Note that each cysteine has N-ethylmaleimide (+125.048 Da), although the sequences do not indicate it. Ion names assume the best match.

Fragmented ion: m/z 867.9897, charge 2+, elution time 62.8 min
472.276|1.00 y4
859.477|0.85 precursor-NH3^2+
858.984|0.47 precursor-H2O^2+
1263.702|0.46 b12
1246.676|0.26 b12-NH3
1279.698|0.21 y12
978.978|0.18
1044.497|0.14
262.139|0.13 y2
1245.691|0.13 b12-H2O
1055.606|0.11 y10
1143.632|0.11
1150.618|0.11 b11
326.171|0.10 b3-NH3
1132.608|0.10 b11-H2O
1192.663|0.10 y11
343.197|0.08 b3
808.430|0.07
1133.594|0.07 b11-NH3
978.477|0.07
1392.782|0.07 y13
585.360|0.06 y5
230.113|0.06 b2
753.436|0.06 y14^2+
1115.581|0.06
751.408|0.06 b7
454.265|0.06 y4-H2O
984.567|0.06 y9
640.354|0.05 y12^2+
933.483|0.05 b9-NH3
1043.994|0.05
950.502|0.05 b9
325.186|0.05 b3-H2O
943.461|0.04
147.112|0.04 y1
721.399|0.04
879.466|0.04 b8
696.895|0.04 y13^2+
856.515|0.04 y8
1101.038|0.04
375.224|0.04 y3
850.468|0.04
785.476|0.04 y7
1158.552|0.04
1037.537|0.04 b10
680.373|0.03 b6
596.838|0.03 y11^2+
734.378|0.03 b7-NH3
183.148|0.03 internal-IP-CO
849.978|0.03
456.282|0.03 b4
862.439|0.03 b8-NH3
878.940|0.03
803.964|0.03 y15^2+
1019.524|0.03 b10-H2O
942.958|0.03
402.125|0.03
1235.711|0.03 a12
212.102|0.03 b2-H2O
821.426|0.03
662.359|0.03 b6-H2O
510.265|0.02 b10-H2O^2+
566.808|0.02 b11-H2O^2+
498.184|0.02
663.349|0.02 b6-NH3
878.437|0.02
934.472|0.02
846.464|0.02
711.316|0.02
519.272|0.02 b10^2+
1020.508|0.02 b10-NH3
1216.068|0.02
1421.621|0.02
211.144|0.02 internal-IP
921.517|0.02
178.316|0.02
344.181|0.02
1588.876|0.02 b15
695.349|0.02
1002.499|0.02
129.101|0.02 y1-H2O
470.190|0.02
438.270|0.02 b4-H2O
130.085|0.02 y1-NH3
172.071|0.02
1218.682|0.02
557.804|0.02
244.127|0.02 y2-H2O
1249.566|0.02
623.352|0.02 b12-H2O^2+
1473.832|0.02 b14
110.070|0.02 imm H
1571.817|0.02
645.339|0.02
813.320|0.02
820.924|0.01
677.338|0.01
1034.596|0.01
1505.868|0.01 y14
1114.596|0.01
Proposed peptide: QTLISHAQASLIPLDK (firm)
PTMs: none; Share of listed intensity explained: 80%; Bond coverage: 15 of 15; Source protein: Glutathione S-transferase (FGENESH: predicted gene_1.453, A0A0K3C7D6); Protein positions: 179-194; Organism: Rhodotorula toruloides; Order not shown by the fragments: none

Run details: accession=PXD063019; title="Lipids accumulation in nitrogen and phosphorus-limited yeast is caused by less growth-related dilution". Species in the dataset: Yarrowia lipolytica and Rhodotorula toruloides. Sample details: strain: IFO0880; material: cells; method: label-free data-dependent acquisition, Orbitrap Fusion Lumos. The digesting enzyme was trypsin. The experiment used HCD for fragmentation.